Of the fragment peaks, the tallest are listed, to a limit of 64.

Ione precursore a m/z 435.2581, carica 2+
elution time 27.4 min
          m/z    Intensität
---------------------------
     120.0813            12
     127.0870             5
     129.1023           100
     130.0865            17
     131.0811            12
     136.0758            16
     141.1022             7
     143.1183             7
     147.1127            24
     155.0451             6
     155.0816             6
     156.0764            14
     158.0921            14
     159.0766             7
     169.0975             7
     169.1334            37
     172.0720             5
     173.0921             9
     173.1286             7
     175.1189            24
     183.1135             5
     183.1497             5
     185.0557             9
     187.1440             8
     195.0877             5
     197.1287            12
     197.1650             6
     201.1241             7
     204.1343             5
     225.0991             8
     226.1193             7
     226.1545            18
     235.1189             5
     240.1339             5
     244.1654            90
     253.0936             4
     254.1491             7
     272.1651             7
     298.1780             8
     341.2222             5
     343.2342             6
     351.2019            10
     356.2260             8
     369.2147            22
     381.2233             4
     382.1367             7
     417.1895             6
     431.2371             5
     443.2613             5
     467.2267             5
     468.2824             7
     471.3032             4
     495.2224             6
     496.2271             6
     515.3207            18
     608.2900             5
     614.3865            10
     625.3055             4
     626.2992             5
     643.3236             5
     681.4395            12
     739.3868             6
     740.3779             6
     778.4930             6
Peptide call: ASPVTAVPK 0.99
PTMs: none; Elemental formula: C39H68N10O12; Calculated monoisotopic mass: 868.5018 Da; Cleavages seen: 6 of 8; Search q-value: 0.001; Order not fixed by the main ion series: A1-S2, T5-A6
What each peak is: 129.1023 (y1-H2O); 244.1654 (y2); 147.1127 (y1); 369.2147 (int(PVTA)); 226.1545 (y2-H2O); 515.3207 (y5); 130.0865 (y1-NH3); 131.0811 (a2); 614.3865 (y6); 298.1780 (int(PVT)); 356.2260 (y7^2+); 159.0766 (b2); 468.2824 (int(PVTAV)); 343.2342 (y3)

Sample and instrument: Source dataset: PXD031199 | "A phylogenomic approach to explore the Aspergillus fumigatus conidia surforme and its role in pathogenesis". Digestion: trypsin. Run on Q Exactive HF.